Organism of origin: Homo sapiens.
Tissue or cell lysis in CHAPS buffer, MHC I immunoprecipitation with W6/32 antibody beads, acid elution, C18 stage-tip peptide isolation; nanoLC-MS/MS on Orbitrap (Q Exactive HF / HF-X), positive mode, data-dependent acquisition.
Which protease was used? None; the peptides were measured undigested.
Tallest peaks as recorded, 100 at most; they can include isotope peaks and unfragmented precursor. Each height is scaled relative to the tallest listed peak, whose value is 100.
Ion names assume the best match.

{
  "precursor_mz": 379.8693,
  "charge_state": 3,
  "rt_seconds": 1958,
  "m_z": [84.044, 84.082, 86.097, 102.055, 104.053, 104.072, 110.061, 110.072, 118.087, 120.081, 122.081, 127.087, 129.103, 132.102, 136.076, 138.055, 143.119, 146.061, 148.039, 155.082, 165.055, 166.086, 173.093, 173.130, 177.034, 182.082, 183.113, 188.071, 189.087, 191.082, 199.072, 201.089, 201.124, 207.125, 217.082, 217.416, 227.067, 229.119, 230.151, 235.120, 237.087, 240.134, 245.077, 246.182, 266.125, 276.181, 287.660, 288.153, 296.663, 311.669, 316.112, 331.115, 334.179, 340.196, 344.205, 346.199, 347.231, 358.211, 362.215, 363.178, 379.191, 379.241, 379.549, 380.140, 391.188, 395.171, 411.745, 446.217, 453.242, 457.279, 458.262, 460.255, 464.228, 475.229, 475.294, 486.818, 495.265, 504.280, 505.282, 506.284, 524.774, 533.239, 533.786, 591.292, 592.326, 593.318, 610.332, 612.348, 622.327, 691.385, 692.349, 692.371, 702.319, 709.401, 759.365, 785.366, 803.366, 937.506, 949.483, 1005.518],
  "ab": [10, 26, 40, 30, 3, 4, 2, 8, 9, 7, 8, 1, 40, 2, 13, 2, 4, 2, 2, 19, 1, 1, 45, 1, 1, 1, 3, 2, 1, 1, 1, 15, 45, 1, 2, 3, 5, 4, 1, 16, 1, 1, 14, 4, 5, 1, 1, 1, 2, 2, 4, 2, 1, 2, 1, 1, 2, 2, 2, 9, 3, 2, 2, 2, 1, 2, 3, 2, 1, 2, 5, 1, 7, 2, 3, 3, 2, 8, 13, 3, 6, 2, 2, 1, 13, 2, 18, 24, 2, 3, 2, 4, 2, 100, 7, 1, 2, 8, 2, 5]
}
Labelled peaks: {"118.087": "y1 +V", "246.182": "y2 +K", "347.231": "y3 +T", "475.294": "y4 +Q", "612.348": "y5 +H", "709.401": "y6 +P", "411.745": "y7++ +L", "937.506": "y8 +D", "533.786": "y9++ +E", "201.089": "b2 +AE", "316.112": "b3 +D", "457.279": "y4-H2O", "458.262": "y4-NH3", "691.385": "y6-H2O", "692.371": "y6-NH3", "346.199": "y6-H2O++", "460.255": "y8-H2O++", "524.774": "y9-H2O++", "173.093": "a2", "201.124": "int(DL-CO)", "207.125": "int(PH-CO)", "217.082": "int(ED-CO)", "227.067": "int(ED-H2O)", "229.119": "int(DL)", "230.151": "int(TK)", "235.120": "int(PH)", "245.077": "int(ED)", "266.125": "int(HQ)", "340.196": "int(QTK-H2O)", "358.211": "int(QTK)", "363.178": "int(PHQ)", "464.228": "int(PHQT)", "495.265": "int(HQTK)", "592.326": "int(PHQTK)", "84.044": "immonium E-H2O", "84.082": "immonium K-NH3", "86.097": "immonium L/I", "102.055": "immonium E", "110.072": "immonium H"}
Suggested sequence: AEDLPHQTKV (very high)
PTMs: none; Elemental formula: C49H80N14O17; Calculated monoisotopic mass: 1136.5826 Da; Precursor mass error: +3.1 ppm; Bonds covered: 9 of 9; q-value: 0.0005; Protein's organism: Homo sapiens; Measured neutral mass: 1136.586 Da; Stretches of unproven order: none